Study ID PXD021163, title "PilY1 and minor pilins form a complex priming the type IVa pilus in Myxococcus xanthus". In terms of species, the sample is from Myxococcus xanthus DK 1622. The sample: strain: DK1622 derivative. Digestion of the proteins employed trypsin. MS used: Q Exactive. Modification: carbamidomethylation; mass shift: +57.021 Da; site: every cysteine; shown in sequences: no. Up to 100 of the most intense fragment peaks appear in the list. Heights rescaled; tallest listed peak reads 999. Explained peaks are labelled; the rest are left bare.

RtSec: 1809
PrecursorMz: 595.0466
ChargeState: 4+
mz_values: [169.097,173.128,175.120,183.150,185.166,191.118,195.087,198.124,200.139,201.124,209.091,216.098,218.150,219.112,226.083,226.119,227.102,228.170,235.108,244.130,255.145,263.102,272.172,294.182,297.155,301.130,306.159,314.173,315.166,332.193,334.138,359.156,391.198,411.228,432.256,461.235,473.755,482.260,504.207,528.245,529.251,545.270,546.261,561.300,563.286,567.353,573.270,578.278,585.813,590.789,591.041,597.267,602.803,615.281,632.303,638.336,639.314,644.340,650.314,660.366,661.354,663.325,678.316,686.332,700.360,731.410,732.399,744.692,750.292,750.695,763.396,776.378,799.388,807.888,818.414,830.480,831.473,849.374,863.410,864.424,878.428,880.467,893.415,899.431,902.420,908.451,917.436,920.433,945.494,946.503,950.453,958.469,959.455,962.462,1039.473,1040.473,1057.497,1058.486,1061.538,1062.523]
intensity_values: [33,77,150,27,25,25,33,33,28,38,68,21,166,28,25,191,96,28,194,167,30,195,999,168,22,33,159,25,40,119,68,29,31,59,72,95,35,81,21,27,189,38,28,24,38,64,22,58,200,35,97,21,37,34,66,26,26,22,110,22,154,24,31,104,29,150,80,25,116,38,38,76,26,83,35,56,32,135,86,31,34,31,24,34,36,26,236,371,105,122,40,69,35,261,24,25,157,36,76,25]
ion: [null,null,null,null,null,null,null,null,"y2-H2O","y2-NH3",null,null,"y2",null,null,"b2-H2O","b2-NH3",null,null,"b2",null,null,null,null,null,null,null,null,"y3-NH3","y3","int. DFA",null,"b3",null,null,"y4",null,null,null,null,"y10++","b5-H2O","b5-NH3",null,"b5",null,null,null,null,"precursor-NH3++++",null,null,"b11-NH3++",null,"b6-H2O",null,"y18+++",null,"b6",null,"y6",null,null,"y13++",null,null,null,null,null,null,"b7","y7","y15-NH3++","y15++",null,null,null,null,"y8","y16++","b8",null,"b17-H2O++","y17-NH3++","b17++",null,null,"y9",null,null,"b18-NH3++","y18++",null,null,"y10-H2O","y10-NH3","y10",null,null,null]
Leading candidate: KDFATSIDKNTVHGSDSLENAK
Confidence: almost certain, 99%
Formula: C100H161N29O38
Calculated monoisotopic mass: 2376.1557 Da
Error: +0.7 ppm
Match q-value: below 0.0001
Protein: Nucleoside diphosphate kinase (ndk, Q1D6I7)
Organism: Myxococcus xanthus
Observed mass: 2376.157 Da